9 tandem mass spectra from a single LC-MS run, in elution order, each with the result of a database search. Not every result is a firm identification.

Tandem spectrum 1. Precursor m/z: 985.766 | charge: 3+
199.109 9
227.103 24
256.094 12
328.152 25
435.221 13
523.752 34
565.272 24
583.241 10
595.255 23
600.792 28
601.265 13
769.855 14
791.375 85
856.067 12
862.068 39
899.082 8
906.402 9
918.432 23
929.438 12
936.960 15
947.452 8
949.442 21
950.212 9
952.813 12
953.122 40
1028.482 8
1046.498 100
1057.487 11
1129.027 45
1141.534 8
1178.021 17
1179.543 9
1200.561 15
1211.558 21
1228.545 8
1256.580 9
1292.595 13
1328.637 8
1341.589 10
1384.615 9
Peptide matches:
1. GSEPETPSEKVEGSN(deam)GAAT(ph)PSAPVC(cam)GSGSK: highly likely
Modified residues: deamidation on N15, phosphorylation on T19 and carbamidomethylation on C25
Intensity explained: 69%
From protein: SRC kinase signaling inhibitor 1 (Srcin1, Q9QWI6)
Peak assignments: internal TP = 199.11, internal EP = 227.10, b3-H2O+ = 256.09, internal PET = 328.15, y5+ = 435.22, y11++ = 523.75, y12-H3PO4++ = 565.27, b6-H2O+ = 583.24, y6+ = 595.26, y13-H3PO4++ = 600.79, y8+ = 791.38, b19-H3PO4++ = 906.40, y10+ = 949.44, y11-H2O+ = 1028.48, y11+ = 1046.50, y24-H3PO4++ = 1129.03, b11+ = 1141.53, y24++ = 1178.02, y25-H3PO4++ = 1179.54, y13-H3PO4+ = 1200.56, y25++ = 1228.55, y27-H3PO4++ = 1292.60, y15-H3PO4+ = 1328.64, y27++ = 1341.59

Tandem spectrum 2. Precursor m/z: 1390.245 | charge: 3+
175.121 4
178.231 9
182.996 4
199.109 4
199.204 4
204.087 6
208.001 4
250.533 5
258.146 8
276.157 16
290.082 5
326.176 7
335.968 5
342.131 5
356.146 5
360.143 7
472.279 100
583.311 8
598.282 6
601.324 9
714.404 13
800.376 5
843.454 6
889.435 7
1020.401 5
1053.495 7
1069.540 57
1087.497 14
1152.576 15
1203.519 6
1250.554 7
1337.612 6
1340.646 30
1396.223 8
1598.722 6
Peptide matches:
1. ETEVSKGSAES(ph)PDEGITTTEGEGEC(cam)EQT(ph)PEELEPVEK isolated at M+1: more likely than not
Peak assignments: y2-H2O+ = 258.15, y2+ = 276.16, internal EC(cam) = 290.08, b3-H2O+ = 342.13, internal PEE = 356.15, b3+ = 360.14, y4+ = 472.28, y5-H2O+ = 583.31, y5+ = 601.32, y6+ = 714.40, b8-H2O+ = 800.38, y7+ = 843.45, b9+ = 889.44, y17++ = 1020.40, y9+ = 1069.54, b11-H3PO4+ = 1087.50, y10-H3PO4+ = 1152.58, y10+ = 1250.55, b16-H3PO4+ = 1598.72

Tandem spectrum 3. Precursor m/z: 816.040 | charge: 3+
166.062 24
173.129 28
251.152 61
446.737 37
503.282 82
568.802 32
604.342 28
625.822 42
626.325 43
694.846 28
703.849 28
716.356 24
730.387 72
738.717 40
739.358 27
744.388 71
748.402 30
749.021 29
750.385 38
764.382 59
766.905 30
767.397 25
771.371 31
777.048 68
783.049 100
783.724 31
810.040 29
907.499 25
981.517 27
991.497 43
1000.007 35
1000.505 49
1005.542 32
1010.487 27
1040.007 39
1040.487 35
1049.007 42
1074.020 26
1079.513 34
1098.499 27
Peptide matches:
1. IHDLREQLMNSS(ph)LGS(ph)GTASLR isolated at M+1: about even
2. IHDLREQLMNS(ph)SLGS(ph)GTASLR isolated at M+1: less likely
From protein: Disks large homolog 4 (Dlg4, Q62108)
Peak assignments, taking the likeliest candidate: b2+ = 251.15, b7++ = 446.74, b8++ = 503.28, b9++ = 568.80, y6+ = 604.34, b10++ = 625.82, b10++ isotope = 626.33, b12-H3PO4++ = 703.85, y8-H3PO4+ = 730.39, precursor-H3PO4+++ = 783.05, precursor-NH3+++ = 810.04, y18-H3PO4++ = 991.50, b8+ = 1005.54, y10-H3PO4+ = 1010.49, y18++ = 1040.49, y19-H3PO4++ = 1049.01

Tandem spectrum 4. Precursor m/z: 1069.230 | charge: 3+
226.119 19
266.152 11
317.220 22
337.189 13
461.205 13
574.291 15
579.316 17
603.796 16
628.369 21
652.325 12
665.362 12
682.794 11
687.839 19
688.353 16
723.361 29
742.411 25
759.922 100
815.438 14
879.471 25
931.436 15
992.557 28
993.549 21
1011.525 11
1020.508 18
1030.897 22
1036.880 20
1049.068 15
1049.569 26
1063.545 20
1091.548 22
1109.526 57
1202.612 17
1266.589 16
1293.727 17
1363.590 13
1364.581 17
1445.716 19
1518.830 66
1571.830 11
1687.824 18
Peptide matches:
1. SSAITS(ph)PKGSLPPAALEPQTTVIHNPVDGIK: about even
2. S(ph)SAITSPKGSLPPAALEPQTTVIHNPVDGIK: less likely
3. SS(ph)AITSPKGSLPPAALEPQTTVIHNPVDGIK: less likely
4. SSAIT(ph)SPKGSLPPAALEPQTTVIHNPVDGIK: less likely
From protein: Calcium/calmodulin-dependent protein kinase type II subunit beta (Camk2b, P28652)
Peak assignments, taking the likeliest candidate: internal PQ = 226.12, internal PPA = 266.15, y3+ = 317.22, internal PPAA = 337.19, internal PPAALE = 579.32, b12++ = 603.80, y6+ = 628.37, b13++ = 652.33, b14++ = 687.84, b15++ = 723.36, y7+ = 742.41, y14++ = 759.92, y15-H2O++ = 815.44, y8+ = 879.47, y9+ = 992.56, y20++ = 1049.07, y20++ isotope = 1049.57, precursor-NH3+++ = 1063.55, b11+ = 1109.53, y12+ = 1293.73, b15+ = 1445.72, y14+ = 1518.83, b17+ = 1687.82

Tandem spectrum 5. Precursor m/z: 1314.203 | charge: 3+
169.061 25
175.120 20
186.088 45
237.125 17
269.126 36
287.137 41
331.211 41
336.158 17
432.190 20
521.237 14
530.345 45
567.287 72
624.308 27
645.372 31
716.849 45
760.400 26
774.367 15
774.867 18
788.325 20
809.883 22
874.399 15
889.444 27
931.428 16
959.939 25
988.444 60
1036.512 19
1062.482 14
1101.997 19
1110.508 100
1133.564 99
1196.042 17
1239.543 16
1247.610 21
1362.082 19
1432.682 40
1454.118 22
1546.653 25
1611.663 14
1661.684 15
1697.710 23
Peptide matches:
1. GQTYATEWS(ph)DDESGNPFGGNEAN(deam)GGANPFEDDAKGVR: highly likely
Modified residues: phosphorylation on S9 and deamidation on N23
Intensity explained: 87%
From protein: Protein kinase C and casein kinase substrate in neurons protein 1 (Pacsin1, Q61644)
Peak assignments: b2-NH3+ = 169.06, y1+ = 175.12, b2+ = 186.09, b3-H2O+ = 269.13, b3+ = 287.14, y3+ = 331.21, internal TYA = 336.16, b4-H2O+ = 432.19, b5+ = 521.24, y5+ = 530.35, y10++ = 567.29, y11++ = 624.31, y6+ = 645.37, y14++ = 716.85, y7+ = 760.40, y15++ = 774.37, y15++ isotope = 774.87, y16++ = 809.88, y17++ = 874.40, y8+ = 889.44, y18++ = 931.43, y19++ = 959.94, y20++ = 988.44, y9+ = 1036.51, y22-NH3++ = 1102.00, y22++ = 1110.51, y10+ = 1133.56, y24++ = 1196.04, y11+ = 1247.61, y14+ = 1432.68, y30-H3PO4++ = 1546.65

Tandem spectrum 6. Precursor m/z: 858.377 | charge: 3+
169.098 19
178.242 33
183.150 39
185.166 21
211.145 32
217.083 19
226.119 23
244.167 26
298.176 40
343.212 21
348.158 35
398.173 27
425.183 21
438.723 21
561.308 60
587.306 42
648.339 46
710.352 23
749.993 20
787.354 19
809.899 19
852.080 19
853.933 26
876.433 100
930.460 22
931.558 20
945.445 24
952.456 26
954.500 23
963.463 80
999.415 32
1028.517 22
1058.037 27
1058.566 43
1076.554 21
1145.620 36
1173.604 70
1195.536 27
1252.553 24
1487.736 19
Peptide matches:
1. YAYFNGC(cam)SS(ph)PTAPLSPMSPPGYK isolated at M+1: more likely than not
2. YAYFNGC(cam)S(ph)SPTAPLSPMSPPGYK isolated at M+1: less likely
3. YAYFNGC(cam)SSPT(ph)APLSPMSPPGYK isolated at M+1: less likely
From protein: Gap junction alpha-1 protein (Gja1, P23242)
Peak assignments, taking the likeliest candidate: internal PLS = 298.18, b3+ = 398.17, internal YFN = 425.18, y8++ = 438.72, y5+ = 561.31, y11++ = 587.31, y6+ = 648.34, y8+ = 876.43, y9+ = 963.46, y10+ = 1076.55, y11+ = 1173.60

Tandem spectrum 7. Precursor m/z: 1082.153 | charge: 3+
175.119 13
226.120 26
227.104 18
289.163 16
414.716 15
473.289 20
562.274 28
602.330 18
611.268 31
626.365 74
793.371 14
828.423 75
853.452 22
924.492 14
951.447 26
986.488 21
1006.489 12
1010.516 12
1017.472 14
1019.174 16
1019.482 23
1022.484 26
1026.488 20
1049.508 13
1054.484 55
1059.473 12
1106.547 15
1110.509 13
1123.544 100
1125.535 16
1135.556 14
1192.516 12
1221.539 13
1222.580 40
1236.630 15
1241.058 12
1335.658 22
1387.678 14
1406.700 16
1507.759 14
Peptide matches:
1. ATT(ph)PQLTDVSEDLDQQSLPS(ph)EPEEALNR isolated at M+1: about even
2. AT(ph)TPQLTDVSEDLDQQSLPS(ph)EPEEALNR isolated at M+1: less likely
3. ATTPQLTDVS(ph)EDLDQQSLPS(ph)EPEEALNR isolated at M+1: less likely
4. ATTPQLT(ph)DVSEDLDQQSLPS(ph)EPEEALNR isolated at M+1: less likely
Peak assignments, taking the likeliest candidate: y1+ = 175.12, y2+ = 289.16, y7++ = 414.72, y4+ = 473.29, y10-H3PO4++ = 562.27, y5+ = 602.33, y10++ = 611.27, y7+ = 828.42, y9-H3PO4+ = 1026.49, y10-H3PO4+ = 1123.54, b11-H3PO4+ = 1125.54, y11-H3PO4+ = 1236.63

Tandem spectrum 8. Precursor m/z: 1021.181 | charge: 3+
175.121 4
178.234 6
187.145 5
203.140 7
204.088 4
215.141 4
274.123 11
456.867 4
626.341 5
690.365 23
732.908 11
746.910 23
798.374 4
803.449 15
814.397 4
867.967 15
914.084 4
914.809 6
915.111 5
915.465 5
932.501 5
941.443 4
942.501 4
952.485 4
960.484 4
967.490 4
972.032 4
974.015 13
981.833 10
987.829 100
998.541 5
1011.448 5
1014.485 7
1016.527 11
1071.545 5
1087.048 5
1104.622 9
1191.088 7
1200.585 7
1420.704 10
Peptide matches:
1. IC(cam)KPLHELIM(ox)QLLEET(ph)PEEKQTTIA isolated at M+1: almost certain
Modified residues: carbamidomethylation on C2, oxidation on M10 and phosphorylation on T16
Intensity explained: 45%
From protein: Platelet-activating factor acetylhydrolase IB subunit alpha2 (Pafah1b2, Q61206)
Peak assignments: internal TI-CO = 187.15, y2+ = 203.14, internal TI = 215.14, b2+ = 274.12, b10++ = 626.34, b11++ = 690.37, b12++ = 746.91, b13++ = 803.45, b14++ = 867.97, b15++ = 932.50, b16-H3PO4++ = 974.02, b16-NH3++ = 1014.49, y9+ = 1016.53, b18-H3PO4++ = 1087.05, b9+ = 1104.62, b19++ = 1200.59, b23-H2O++ = 1420.70

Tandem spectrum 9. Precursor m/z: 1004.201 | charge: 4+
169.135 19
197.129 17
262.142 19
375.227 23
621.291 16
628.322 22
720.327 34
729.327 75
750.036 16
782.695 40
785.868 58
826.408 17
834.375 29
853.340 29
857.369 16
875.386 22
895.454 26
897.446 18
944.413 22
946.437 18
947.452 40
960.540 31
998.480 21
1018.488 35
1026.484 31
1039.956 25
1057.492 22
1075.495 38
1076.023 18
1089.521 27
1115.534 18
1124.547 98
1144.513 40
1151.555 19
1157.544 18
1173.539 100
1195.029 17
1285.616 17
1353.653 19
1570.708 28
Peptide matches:
1. AEHIC(cam)TYSLS(ph)PSELPVASVEKDS(ph)PES(ph)PFEVIIDK: more likely than not
2. AEHIC(cam)TYSLSPS(ph)ELPVASVEKDS(ph)PES(ph)PFEVIIDK: less likely
3. AEHIC(cam)TYS(ph)LSPSELPVASVEKDS(ph)PES(ph)PFEVIIDK: less likely
From protein: Reticulon-3 (Rtn3, Q9ES97)
Peak assignments, taking the likeliest candidate: internal PV-CO = 169.14, internal PV = 197.13, y2+ = 262.14, y3+ = 375.23, b11-H3PO4++ = 621.29, b13-H3PO4++ = 729.33, y20+++ = 782.70, b14-H3PO4++ = 785.87, b7-H2O+ = 857.37, y16-H3PO4++ = 947.45, y8+ = 960.54, y18-H3PO4++ = 1026.48, y17++ = 1039.96, b9-H2O+ = 1057.49, b9+ = 1075.50, y19-H3PO4++ = 1076.02, y20-H3PO4++ = 1124.55, b10-H3PO4+ = 1144.51, y20++ = 1173.54, y11+ = 1353.65

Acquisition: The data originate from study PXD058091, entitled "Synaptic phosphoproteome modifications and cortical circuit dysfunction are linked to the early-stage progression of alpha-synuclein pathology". The origin of the sample is Mus musculus. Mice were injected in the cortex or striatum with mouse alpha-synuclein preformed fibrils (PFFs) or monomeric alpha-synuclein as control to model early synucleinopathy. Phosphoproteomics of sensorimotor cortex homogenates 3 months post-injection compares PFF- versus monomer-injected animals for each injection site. Cortex homogenized in ammonium bicarbonate with inhibitors, acetone precipitated, reduced/alkylated (iodoethanol), barocycler trypsin digestion, C18 desalting, PolyMAC phosphopeptide enrichment; nanoLC C18 160-min gradient, Orbitrap Fusion Lumos DDA HCD. Sample details: strain: C57; material: sensorimotor cortex homogenate; treatment: alpha-synuclein preformed fibrils; time: 3 months post-injection; extract: phosphopeptide enrichment (PolyMAC). Proteolysis: trypsin. MS instrument: Orbitrap Fusion Lumos | fragmentation: HCD.